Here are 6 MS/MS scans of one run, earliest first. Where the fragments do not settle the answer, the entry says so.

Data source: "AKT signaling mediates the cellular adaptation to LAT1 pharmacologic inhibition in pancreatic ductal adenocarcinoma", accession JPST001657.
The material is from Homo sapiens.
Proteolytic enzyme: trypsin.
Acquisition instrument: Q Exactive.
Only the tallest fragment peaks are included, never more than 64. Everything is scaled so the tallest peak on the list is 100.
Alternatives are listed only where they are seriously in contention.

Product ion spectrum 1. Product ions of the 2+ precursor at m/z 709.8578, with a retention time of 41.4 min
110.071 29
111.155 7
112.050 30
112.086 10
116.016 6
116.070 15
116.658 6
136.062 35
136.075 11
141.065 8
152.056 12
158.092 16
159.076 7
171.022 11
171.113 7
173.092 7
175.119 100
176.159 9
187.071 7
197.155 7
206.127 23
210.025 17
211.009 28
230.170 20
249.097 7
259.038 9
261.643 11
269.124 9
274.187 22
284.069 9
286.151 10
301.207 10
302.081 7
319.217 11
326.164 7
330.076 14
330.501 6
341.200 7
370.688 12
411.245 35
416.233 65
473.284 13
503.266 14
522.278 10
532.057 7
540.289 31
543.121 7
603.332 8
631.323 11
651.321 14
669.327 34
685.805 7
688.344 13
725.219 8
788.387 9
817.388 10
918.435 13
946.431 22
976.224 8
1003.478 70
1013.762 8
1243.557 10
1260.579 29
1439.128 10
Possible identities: {"(tmt)-EGSGAQGEAEVR": "about even"}
Annotated peaks: 175.119 (y1); 274.187 (y2); 788.387 (y7); 1003.478 (y10); 416.233 (b2); 503.266 (b3); 631.323 (b5); 158.092 (y1-NH3); 603.332 (a5); 112.086 (imm R-NH3); 230.170 (intact tag)

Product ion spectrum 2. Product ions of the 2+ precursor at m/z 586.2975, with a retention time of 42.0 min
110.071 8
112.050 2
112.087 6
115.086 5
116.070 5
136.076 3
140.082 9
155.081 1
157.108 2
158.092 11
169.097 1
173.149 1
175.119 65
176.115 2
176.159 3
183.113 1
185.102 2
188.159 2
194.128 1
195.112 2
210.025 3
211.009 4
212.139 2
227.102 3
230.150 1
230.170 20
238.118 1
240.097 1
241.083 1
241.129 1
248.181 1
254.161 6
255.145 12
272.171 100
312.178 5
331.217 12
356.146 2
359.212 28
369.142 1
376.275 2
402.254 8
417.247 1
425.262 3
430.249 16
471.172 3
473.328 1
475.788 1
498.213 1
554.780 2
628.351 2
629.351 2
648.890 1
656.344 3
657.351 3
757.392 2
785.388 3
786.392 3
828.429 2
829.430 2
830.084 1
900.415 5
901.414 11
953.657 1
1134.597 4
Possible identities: {"(tmt)-EAPEEDPR": "more likely than not"}
Annotated peaks: 175.119 (y1); 272.171 (y2); 359.212 (b1); 430.249 (b2); 656.344 (b4); 785.388 (b5); 900.415 (b6); 157.108 (y1-H2O); 158.092 (y1-NH3); 254.161 (y2-H2O); 255.145 (y2-NH3); 331.217 (a1); 402.254 (a2); 628.351 (a4); 757.392 (a5); 169.097 (AP internal); 227.102 (PE internal); 356.146 (PEE internal); 471.172 (PEED internal); 112.087 (imm R-NH3); 230.170 (intact tag)

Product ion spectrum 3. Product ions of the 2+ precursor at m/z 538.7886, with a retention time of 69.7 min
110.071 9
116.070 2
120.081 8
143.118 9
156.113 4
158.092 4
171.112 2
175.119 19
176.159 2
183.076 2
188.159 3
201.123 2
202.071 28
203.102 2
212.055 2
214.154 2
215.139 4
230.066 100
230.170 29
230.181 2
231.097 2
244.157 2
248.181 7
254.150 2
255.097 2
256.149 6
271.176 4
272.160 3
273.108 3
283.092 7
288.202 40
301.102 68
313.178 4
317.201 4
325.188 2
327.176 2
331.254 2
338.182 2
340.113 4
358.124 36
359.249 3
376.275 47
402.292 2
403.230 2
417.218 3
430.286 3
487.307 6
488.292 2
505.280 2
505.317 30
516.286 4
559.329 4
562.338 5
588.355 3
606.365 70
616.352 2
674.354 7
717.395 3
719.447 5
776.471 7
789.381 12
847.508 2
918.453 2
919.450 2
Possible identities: unassigned

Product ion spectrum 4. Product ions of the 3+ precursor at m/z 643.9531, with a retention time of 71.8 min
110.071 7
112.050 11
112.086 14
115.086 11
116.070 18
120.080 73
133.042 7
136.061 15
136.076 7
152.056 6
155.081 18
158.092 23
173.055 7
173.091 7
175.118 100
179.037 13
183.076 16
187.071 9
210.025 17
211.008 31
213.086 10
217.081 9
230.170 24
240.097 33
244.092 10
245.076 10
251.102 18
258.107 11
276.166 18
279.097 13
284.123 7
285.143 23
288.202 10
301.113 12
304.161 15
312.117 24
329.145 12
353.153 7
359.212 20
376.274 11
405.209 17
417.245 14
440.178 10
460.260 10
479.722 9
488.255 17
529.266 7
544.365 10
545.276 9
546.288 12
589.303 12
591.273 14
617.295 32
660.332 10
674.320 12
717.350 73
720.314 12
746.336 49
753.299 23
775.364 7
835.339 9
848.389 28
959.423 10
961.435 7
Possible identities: {"(tmt)-EEEEFTTDEADETR": "almost certain"}
Modified residues: a TMT 6/10/11-plex tag on the N-terminus; Calculated monoisotopic mass: 1928.8326 Da; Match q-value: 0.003; Protein match: DNA-directed primase/polymerase protein (PRIMPOL, Q96LW4); Stretches of unproven order: F5-T7, A10-D11
Annotated peaks: 175.118 (y1); 276.166 (y2); 405.209 (y3); 591.273 (y5); 720.314 (y6); 835.339 (y7); 359.212 (b1); 488.255 (b2); 617.295 (b3); 746.336 (b4); 158.092 (y1-NH3); 460.260 (a2); 589.303 (a3); 112.086 (imm R-NH3); 120.080 (imm F); 230.170 (intact tag)

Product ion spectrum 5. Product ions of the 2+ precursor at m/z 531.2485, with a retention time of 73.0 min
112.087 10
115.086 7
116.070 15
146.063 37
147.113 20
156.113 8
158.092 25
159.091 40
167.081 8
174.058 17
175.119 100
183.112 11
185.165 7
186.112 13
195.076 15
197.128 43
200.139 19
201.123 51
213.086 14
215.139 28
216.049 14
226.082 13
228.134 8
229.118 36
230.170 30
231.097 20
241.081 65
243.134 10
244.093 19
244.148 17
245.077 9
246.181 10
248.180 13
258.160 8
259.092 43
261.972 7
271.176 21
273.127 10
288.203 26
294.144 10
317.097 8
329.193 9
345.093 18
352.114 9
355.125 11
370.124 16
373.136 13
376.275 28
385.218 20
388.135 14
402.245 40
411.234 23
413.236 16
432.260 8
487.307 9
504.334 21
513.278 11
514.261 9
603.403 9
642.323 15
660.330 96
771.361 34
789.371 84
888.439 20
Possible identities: {"(ac)-MVEEENIR": "more likely than not"}
Annotated peaks: 175.119 (y1); 288.203 (y2); 402.245 (y3); 660.330 (y5); 789.371 (y6); 888.439 (y7); 174.058 (b1); 273.127 (b2); 158.092 (y1-NH3); 271.176 (y2-NH3); 385.218 (y3-NH3); 513.278 (y4-H2O); 514.261 (y4-NH3); 642.323 (y5-H2O); 771.361 (y6-H2O); 146.063 (a1); 355.125 (EEN-H2O internal); 370.124 (EEE-H2O internal); 373.136 (EEN internal); 388.135 (EEE internal); 112.087 (imm R-NH3)

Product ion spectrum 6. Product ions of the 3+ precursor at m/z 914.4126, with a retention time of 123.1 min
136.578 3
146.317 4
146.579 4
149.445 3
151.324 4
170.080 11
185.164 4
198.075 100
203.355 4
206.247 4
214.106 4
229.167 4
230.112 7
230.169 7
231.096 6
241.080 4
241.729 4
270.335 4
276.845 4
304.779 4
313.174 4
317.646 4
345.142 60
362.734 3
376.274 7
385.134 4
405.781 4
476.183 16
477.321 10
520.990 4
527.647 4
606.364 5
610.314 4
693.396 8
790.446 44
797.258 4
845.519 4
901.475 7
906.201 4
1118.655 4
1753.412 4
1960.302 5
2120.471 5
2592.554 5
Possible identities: no reliable match